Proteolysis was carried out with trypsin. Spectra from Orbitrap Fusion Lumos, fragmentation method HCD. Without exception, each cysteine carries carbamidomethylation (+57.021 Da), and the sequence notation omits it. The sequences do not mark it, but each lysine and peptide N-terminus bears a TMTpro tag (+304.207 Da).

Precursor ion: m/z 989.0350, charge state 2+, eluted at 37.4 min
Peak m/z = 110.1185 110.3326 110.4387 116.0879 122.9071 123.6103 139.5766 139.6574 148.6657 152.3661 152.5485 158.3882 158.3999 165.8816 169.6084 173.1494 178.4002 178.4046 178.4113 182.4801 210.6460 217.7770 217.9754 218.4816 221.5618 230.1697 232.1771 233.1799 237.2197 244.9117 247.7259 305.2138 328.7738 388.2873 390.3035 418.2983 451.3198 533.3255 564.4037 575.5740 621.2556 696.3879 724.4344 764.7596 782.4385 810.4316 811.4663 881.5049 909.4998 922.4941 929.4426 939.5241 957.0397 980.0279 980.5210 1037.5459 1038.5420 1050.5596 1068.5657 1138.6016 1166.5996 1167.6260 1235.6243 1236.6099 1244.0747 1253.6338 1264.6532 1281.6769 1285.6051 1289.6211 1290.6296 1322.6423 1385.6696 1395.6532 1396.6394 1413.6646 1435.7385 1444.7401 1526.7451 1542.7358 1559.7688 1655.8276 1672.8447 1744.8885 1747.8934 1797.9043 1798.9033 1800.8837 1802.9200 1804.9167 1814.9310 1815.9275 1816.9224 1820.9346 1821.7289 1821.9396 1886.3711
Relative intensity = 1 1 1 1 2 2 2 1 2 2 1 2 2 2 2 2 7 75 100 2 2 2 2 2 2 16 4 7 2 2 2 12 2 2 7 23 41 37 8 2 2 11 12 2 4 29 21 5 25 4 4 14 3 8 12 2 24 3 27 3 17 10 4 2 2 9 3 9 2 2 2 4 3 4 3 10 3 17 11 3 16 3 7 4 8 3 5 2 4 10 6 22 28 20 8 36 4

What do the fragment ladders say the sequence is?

Converting the precursor at m/z 989.0350 (2+) to neutral mass gives 1976.055 Da.

y ladder, read from the C-terminal end, beginning with water plus a proton (19.018):
y1 451.3198: +432.3020 = K(+304.21)
y2 564.4037: +113.0839 = L/I
y3 724.4344: +160.0307 = C(+57.02)
y4 811.4663: +87.0319 = S
y5 939.5241: +128.0578 = Q
y6 1068.5657: +129.0416 = E
y7 1167.6260: +99.0603 = V
y8 1281.6769: +114.0509 = N
y9 1444.7401: +163.0632 = Y
y10 1559.7688: +115.0287 = D
From: last y ion; to: whole peptide (MH+); difference: 417.29 = L/I with the terminal +304.21

Starting from a proton (1.007), the b series reads from the N-terminus:
b1 418.2983: +417.2910 = L/I with the terminal +304.21
b2 533.3255: +115.0272 = D
b3 696.3879: +163.0624 = Y
b4 810.4316: +114.0437 = N
b5 909.4998: +99.0682 = V
b6 1038.5420: +129.0422 = E
b7 1166.5996: +128.0576 = Q
b8 1253.6338: +87.0342 = S
b9 1413.6646: +160.0308 = C(+57.02)
b10 1526.7451: +113.0805 = L/I
End of the b ladder to MH+ - H2O: 432.31 = K(+304.21)

With a calculated mass of 1976.053 Da, IDYNVEQSCIK is the matched peptide. The mass differences alone cannot distinguish L from I.

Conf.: confident
Assignments: 305.2138 (intact tag) | 390.3035 (a1) | 418.2983 (b1) | 451.3198 (y1) | 533.3255 (b2) | 564.4037 (y2) | 696.3879 (b3) | 724.4344 (y3) | 782.4385 (a4) | 810.4316 (b4) | 811.4663 (y4) | 881.5049 (a5) | 909.4998 (b5) | 922.4941 (y5-NH3) | 939.5241 (y5) | 980.0279 (precursor-H2O^2+) | 980.5210 (precursor-NH3^2+) | 1038.5420 (b6) | 1050.5596 (y6-H2O) | 1068.5657 (y6) | 1138.6016 (a7) | 1166.5996 (b7) | 1167.6260 (y7) | 1235.6243 (b8-H2O) | 1236.6099 (b8-NH3) | 1253.6338 (b8) | 1264.6532 (y8-NH3) | 1281.6769 (y8) | 1385.6696 (a9) | 1395.6532 (b9-H2O) | 1396.6394 (b9-NH3) | 1413.6646 (b9) | 1444.7401 (y9) | 1526.7451 (b10) | 1542.7358 (y10-NH3) | 1559.7688 (y10)